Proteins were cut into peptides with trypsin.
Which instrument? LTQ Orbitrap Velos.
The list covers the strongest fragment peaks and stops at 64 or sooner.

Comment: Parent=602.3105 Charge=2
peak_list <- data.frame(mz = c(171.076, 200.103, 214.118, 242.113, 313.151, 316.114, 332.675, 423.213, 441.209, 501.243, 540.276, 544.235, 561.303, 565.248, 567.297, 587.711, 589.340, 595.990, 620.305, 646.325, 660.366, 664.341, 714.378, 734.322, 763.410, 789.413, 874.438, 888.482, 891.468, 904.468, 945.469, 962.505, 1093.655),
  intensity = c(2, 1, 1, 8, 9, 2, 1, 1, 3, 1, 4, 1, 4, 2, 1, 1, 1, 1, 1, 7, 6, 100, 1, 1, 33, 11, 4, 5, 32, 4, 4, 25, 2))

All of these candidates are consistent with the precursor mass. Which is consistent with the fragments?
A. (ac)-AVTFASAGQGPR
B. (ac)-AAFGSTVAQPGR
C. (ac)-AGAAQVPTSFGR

(ac)-AGAAQVPTSFGR, option C. Matched ions (b and y): 0 for A, 0 for B and 10 for C.

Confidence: very high
Fragment assignments:
  171.08 b2
  200.10 internal-AQ
  214.12 a3
  242.11 b3
  313.15 b4
  332.68 y6^2+
  441.21 b5
  540.28 b6
  620.31 b7-NH3
  646.33 y6-H2O
  664.34 y6
  763.41 y7
  874.44 y8-NH3
  891.47 y8
  945.47 y9-NH3
  962.51 y9